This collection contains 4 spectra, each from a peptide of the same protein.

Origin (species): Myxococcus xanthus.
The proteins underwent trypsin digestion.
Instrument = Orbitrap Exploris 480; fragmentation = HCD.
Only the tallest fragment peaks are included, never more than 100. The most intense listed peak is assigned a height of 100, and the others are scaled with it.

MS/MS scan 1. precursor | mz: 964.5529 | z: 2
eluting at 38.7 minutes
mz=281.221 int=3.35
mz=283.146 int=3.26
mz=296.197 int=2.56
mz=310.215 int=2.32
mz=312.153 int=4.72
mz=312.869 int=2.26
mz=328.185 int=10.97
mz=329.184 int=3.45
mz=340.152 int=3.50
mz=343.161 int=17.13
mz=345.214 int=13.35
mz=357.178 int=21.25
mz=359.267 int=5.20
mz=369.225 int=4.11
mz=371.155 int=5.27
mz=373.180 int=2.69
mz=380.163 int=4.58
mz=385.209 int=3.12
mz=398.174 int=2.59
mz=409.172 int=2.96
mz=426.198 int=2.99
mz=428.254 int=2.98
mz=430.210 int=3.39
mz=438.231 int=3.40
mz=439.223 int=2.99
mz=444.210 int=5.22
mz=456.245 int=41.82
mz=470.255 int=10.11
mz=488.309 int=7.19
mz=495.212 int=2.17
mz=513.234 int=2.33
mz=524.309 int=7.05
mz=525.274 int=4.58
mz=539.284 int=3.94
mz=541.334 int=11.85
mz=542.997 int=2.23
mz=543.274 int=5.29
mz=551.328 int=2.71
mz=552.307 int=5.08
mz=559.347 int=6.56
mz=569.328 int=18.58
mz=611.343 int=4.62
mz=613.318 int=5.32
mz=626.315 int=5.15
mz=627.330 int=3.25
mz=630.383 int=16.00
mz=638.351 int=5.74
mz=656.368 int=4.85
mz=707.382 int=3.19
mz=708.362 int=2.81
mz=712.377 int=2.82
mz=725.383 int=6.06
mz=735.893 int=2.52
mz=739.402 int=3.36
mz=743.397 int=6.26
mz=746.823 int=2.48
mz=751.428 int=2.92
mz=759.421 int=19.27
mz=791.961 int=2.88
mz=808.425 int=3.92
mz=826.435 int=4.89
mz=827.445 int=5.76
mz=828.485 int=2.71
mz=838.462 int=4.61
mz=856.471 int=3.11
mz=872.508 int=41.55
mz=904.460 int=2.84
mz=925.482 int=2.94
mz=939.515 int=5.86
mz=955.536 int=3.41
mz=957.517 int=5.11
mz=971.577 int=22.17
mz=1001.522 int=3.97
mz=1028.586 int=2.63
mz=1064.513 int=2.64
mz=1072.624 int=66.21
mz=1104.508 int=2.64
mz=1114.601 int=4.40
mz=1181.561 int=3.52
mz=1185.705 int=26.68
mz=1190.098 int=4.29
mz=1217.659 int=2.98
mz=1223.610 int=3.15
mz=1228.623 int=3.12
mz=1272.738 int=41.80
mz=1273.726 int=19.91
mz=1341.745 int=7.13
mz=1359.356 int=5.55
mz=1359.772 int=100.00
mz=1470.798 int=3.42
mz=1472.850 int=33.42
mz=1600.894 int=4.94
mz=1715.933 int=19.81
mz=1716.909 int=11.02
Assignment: IVDQLSSLTVLEAAELVK (prob. 99%)
Fragment ions: 359.27 -> y3 | 488.31 -> y4 | 559.35 -> y5 | 630.38 -> y6 | 759.42 -> y7 | 872.51 -> y8 | 971.58 -> y9 | 1072.62 -> y10 | 1185.71 -> y11 | 1272.74 -> y12 | 1359.77 -> y13 | 1472.85 -> y14 | 1600.89 -> y15 | 1715.93 -> y16 | 328.19 -> b3 | 456.25 -> b4 | 569.33 -> b5 | 656.37 -> b6 | 743.40 -> b7 | 856.47 -> b8 | 957.52 -> b9 | 541.33 -> y5-H2O | 1341.75 -> y13-H2O | 791.96 -> y15-H2O²⁺ | 438.23 -> b4-H2O | 439.22 -> b4-NH3 | 551.33 -> b5-H2O | 552.31 -> b5-NH3 | 638.35 -> b6-H2O | 725.38 -> b7-H2O | 838.46 -> b8-H2O | 939.52 -> b9-H2O | 828.49 -> a8 | 955.54 -> precursor-H2O²⁺ | 329.18 -> int. QLS | 343.16 -> int. VDQ | 357.18 -> int. DQL | 385.21 -> int. LEAA | 444.21 -> int. DQLS

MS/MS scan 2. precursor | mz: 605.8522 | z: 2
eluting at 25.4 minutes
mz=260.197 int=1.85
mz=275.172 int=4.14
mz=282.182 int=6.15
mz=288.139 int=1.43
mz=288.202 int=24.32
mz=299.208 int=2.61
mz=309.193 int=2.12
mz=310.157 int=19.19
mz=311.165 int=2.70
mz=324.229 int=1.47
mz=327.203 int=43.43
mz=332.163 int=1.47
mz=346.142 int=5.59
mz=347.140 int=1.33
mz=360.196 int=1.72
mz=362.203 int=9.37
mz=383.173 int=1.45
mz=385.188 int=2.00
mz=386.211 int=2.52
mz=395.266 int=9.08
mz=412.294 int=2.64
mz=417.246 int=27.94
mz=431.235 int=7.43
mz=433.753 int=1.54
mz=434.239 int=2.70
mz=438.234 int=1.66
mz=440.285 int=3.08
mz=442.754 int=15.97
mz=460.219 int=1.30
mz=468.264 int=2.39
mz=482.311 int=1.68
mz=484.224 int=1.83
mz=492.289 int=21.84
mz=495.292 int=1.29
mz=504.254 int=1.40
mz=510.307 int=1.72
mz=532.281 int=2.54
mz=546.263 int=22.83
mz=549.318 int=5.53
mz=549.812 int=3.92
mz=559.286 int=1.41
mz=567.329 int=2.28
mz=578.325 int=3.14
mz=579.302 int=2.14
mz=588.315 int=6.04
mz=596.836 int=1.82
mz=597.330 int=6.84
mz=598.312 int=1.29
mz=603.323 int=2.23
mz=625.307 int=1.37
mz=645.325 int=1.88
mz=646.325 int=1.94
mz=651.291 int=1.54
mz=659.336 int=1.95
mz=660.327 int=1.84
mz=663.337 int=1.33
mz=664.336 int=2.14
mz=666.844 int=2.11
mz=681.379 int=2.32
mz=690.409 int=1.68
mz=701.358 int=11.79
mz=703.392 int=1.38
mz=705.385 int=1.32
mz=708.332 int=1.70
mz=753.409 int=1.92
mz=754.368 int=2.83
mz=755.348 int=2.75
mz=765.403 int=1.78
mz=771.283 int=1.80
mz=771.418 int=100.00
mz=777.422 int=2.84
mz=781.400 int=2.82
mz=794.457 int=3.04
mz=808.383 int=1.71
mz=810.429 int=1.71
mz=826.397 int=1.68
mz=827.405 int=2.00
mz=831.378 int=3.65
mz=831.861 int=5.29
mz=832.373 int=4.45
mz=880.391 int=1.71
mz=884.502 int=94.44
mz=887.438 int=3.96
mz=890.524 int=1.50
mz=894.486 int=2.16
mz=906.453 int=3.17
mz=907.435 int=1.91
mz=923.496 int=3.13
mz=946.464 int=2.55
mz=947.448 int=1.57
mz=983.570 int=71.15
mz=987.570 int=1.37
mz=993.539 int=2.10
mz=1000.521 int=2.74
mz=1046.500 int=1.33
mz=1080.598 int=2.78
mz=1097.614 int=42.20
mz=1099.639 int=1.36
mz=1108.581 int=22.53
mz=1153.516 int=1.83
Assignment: INVIK[+226.0776]EIR (prob. 90%)
Fragment ions: 288.20 -> y2 | 417.25 -> y3 | 771.42 -> y4 | 386.21 -> y4²⁺ | 884.50 -> y5 | 442.75 -> y5²⁺ | 983.57 -> y6 | 492.29 -> y6²⁺ | 1097.61 -> y7 | 327.20 -> b3 | 440.29 -> b4 | 794.46 -> b5 | 923.50 -> b6 | 753.41 -> y4-H2O | 433.75 -> y5-H2O²⁺ | 434.24 -> y5-NH3²⁺ | 309.19 -> b3-H2O | 299.21 -> a3 | 412.29 -> a4 | 468.26 -> int. IK[+226.0776] | 484.22 -> int. K[+226.0776]E | 567.33 -> int. VIK[+226.0776] | 681.38 -> int. NVIK[+226.0776]

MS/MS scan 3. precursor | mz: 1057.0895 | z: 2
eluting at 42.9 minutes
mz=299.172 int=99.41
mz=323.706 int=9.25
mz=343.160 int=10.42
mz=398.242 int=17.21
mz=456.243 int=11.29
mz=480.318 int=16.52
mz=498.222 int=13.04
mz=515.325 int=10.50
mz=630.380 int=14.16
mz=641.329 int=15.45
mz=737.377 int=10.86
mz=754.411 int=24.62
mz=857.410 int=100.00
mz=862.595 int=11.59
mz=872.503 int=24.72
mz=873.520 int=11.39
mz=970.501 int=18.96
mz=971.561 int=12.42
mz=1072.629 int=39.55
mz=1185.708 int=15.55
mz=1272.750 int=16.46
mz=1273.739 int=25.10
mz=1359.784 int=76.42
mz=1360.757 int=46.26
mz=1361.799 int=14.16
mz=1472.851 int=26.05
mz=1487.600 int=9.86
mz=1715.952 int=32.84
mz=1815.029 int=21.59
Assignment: NAIVDQLSSLTVLEAAELVK (prob. 99%)
Fragment ions: 630.38 -> y6 | 872.50 -> y8 | 971.56 -> y9 | 1072.63 -> y10 | 1185.71 -> y11 | 1272.75 -> y12 | 1359.78 -> y13 | 1472.85 -> y14 | 1715.95 -> y16 | 1815.03 -> y17 | 299.17 -> b3 | 398.24 -> b4 | 641.33 -> b6 | 754.41 -> b7 | 737.38 -> b7-NH3 | 343.16 -> int. VDQ | 456.24 -> int. IVDQ

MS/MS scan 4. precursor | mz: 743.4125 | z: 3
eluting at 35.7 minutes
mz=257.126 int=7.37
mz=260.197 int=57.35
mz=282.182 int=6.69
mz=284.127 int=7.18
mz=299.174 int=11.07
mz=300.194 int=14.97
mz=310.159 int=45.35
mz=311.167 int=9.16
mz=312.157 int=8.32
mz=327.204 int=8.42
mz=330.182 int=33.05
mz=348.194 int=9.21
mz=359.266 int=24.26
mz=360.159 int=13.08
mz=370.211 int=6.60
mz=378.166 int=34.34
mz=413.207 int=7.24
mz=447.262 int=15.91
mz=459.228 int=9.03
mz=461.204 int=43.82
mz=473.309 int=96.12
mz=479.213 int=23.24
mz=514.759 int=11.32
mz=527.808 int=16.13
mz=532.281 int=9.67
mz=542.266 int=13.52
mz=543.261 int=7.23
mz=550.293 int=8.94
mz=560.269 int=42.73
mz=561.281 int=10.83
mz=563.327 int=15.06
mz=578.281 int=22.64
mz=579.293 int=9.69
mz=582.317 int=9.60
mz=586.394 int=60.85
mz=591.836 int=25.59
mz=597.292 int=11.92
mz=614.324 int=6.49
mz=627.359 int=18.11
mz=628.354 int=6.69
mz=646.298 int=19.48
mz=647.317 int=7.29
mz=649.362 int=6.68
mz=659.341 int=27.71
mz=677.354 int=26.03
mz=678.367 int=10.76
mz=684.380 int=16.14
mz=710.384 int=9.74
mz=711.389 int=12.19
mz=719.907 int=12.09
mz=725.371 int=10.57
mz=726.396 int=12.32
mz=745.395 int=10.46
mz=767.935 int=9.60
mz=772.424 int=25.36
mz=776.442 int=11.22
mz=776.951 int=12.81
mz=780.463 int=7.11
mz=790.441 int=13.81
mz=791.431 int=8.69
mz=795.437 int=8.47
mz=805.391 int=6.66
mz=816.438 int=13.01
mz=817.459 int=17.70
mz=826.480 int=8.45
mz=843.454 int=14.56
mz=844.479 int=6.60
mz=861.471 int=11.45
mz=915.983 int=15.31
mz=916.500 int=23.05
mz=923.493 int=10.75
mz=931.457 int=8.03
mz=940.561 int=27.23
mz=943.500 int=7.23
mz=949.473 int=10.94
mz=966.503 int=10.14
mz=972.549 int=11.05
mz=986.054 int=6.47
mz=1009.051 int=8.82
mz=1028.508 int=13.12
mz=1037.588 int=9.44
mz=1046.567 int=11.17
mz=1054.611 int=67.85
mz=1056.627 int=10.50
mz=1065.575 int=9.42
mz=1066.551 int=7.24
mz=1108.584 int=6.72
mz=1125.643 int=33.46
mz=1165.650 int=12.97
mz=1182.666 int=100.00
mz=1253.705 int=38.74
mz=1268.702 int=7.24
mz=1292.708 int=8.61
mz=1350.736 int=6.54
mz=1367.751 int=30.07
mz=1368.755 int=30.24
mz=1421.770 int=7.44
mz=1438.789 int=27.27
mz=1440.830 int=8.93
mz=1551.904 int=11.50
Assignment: TEFTVVLANAGANK[+226.0776]INVIK (prob. 90%)
Fragment ions: 260.20 -> y2 | 359.27 -> y3 | 473.31 -> y4 | 586.39 -> y5 | 940.56 -> y6 | 1054.61 -> y7 | 527.81 -> y7²⁺ | 1125.64 -> y8 | 563.33 -> y8²⁺ | 1182.67 -> y9 | 591.84 -> y9²⁺ | 1253.71 -> y10 | 627.36 -> y10²⁺ | 1367.75 -> y11 | 684.38 -> y11²⁺ | 1438.79 -> y12 | 719.91 -> y12²⁺ | 776.44 -> y13²⁺ | 378.17 -> b3 | 479.21 -> b4 | 578.28 -> b5 | 677.35 -> b6 | 790.44 -> b7 | 861.47 -> b8 | 1046.57 -> b10 | 1037.59 -> y7-NH3 | 1165.65 -> y9-NH3 | 1350.74 -> y11-NH3 | 1421.77 -> y12-NH3 | 711.39 -> y12-NH3²⁺ | 767.94 -> y13-NH3²⁺ | 817.46 -> y14-NH3²⁺ | 360.16 -> b3-H2O | 461.20 -> b4-H2O | 560.27 -> b5-H2O | 659.34 -> b6-H2O | 772.42 -> b7-H2O | 843.45 -> b8-H2O | 257.13 -> int. ANA | 282.18 -> int. TVV-H2O | 299.17 -> int. LAN | 300.19 -> int. TVV | 327.20 -> int. INV | 330.18 -> int. FTV-H2O | 348.19 -> int. FTV | 370.21 -> int. LANA | 447.26 -> int. FTVV | 1368.76 -> y11+i

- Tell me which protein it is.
  Large ribosomal subunit protein bL12 (rplL, Q1D7U4).

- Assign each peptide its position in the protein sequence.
  NAIVDQLSSLTVLEAAELVK (5-24), IVDQLSSLTVLEAAELVK (7-24), TEFTVVLANAGANKINVIK (54-72), INVIKEIR (68-75).

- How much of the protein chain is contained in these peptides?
  The peptides include 42 of the 122 residues of the protein (34%).